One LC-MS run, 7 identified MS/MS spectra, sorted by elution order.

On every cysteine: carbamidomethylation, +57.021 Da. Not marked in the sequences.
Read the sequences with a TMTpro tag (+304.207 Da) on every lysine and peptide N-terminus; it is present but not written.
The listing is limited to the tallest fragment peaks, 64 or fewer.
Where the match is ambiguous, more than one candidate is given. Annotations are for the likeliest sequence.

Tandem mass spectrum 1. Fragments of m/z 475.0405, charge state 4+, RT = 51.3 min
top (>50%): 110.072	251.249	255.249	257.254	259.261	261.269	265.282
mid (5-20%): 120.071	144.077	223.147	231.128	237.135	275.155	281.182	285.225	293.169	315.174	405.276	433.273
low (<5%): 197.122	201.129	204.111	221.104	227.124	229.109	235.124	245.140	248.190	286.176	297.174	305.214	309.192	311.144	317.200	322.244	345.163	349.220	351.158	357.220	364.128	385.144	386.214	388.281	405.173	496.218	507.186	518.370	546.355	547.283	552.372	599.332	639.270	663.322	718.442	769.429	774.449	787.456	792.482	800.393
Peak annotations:
y2 552.372
b1 433.273
b4 800.393
a1 405.276
imm(H) 110.072
whole tag 305.214
Candidate: QHDDKITK
Match probability: 90%
Error: +4.1 ppm | Explained intensity: 11% | Observed mass: 1896.133 Da | Order not shown by the fragments: H2-D4, K5-I6, T7-K8

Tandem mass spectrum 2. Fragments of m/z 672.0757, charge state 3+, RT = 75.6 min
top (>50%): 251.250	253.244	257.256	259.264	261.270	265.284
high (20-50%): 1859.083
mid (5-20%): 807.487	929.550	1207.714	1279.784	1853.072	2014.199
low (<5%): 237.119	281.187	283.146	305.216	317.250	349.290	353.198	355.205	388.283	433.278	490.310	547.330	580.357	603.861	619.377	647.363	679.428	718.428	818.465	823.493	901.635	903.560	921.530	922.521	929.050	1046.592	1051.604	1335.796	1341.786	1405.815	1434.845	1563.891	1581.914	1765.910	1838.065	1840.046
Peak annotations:
y2 580.357
y3 679.428
y4 807.487
y5 922.521
y8 1581.914
b1 433.278
b3++ 490.310
b5 1207.714
b6 1335.796
b7 1434.845
b8 1563.891
prec 2014.199
Candidate: QNKLDQVEK
Match probability: 90%
Error: +0.6 ppm | Explained intensity: 7% | Observed mass: 2013.205 Da | Order not shown by the fragments: N2-K3

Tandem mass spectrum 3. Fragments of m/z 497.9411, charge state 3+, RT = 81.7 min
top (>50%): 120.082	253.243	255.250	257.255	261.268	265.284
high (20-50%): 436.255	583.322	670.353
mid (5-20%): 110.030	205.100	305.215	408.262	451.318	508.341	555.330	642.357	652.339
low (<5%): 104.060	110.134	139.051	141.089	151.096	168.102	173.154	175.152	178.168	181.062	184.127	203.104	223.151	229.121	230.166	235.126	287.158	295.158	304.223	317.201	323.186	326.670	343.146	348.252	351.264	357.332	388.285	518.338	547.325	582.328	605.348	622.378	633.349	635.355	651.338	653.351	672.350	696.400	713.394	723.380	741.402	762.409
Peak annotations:
y1 451.318
y2 508.341
y3 622.378
b1 436.255
b2 583.322
b3 670.353
y3-NH3 605.348
b3-H2O 652.339
b4-H2O 723.380
a1 408.262
a2 555.330
a3 642.357
imm(F) 120.082
whole tag 305.215
Candidate: MFSAENGK
Match probability: 99%
Error: -2.3 ppm | Explained intensity: 30% | Observed mass: 1490.801 Da | Order not shown by the fragments: A4-E5

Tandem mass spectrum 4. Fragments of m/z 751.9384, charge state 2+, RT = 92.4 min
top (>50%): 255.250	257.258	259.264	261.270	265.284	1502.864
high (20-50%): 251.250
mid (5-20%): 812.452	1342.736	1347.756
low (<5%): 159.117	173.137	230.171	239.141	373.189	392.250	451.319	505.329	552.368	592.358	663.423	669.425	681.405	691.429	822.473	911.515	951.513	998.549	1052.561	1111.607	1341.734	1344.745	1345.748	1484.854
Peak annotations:
y1 451.319
y2 552.368
y3 681.405
y4 812.452
y5 911.515
y6 998.549
b1 392.250
b2 505.329
b3 592.358
b4 691.429
b5 822.473
b6 951.513
b7 1052.561
prec 1502.864
Candidate: SLSVMETK
Match probability: 90%
Error: -3.2 ppm | Explained intensity: 27% | Observed mass: 1501.862 Da | Order not shown by the fragments: none

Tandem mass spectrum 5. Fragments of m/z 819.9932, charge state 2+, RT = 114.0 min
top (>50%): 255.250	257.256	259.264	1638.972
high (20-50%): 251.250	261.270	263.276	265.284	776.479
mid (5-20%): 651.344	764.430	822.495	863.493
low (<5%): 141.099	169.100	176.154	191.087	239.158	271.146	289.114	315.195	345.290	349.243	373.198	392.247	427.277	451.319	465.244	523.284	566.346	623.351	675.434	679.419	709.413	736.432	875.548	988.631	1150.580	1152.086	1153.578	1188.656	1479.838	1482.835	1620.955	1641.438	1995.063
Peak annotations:
y1 451.319
y2 566.346
y3 679.419
y4 776.479
y5 875.548
y6 988.631
b1 392.247
b2 523.284
b3 651.344
b4 764.430
b5 863.493
b8 1188.656
a3 623.351
a4 736.432
prec 1638.972
Candidate: SMQIVPLDK
Match probability: 90%
Error: +2.9 ppm | Explained intensity: 30% | Observed mass: 1637.972 Da | Order not shown by the fragments: none

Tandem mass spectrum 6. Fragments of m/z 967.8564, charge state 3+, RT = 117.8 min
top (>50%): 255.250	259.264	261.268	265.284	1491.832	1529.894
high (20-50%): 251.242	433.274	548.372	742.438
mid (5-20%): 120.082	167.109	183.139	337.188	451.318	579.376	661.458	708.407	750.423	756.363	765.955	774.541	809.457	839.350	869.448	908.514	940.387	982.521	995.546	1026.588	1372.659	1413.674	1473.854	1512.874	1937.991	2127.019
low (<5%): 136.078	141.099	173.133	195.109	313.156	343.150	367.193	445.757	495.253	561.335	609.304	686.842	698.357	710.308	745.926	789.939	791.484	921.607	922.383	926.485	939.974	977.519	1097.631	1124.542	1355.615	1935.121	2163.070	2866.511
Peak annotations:
y1 451.318
y2 548.372
y3 661.458
y4 774.541
y5 921.607
y11 1529.894
b1 433.274
b6 926.485
b10 1372.659
y10-NH3++ 708.407
y11-NH3 1512.874
b8-H2O 1124.542
b10-NH3 1355.615
internal PPATQ 495.253
imm(F) 120.082
Candidate: QPPPDSSEETPPATQNFIIPK
Match probability: 90%
Error: +2.0 ppm | Explained intensity: 23% | Observed mass: 2900.547 Da | Order not shown by the fragments: P2-S6, S7-T10, P11-N16

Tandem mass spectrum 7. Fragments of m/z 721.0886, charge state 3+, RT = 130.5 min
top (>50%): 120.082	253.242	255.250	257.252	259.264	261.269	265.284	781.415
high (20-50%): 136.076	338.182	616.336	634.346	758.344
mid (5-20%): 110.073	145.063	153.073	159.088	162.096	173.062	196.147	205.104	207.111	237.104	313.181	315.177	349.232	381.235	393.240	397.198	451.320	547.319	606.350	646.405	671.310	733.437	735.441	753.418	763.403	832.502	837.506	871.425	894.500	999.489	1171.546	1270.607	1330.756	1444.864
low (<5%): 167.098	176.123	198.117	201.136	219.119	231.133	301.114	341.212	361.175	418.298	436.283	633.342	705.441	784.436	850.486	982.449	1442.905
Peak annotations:
y1 451.320
y3 735.441
y4 850.486
b1 418.298
b3 646.405
b4 733.437
b5 832.502
a4 705.441
imm(H) 110.073
imm(F) 120.082
Candidate: LLDSVPPTAIDHFK
Match probability: 90%
Error: -0.0 ppm | Explained intensity: 15% | Observed mass: 2160.244 Da | Order not shown by the fragments: L2-D3, P6-I10, H12-F13
Further peaks fit a co-eluting peptide: GGQSFIVGDQISFADYR, charge 3, m/z 722.04; its peaks: y2 338.182, b4 634.346, y5 671.310, y6 758.344, b5 781.415, y7 871.425, b6 894.500, y8 999.489

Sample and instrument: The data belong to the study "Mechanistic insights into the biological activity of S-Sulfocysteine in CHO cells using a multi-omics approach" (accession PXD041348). Sample species: Cricetulus griseus. Experimental condition: run type: fraction series; strain: CHO-K1 GS; material: cells; extract: tryptic peptides, high pH reversed-phase fraction; fraction: fraction 3. Digestion was done with trypsin. Spectra from timsTOF Pro.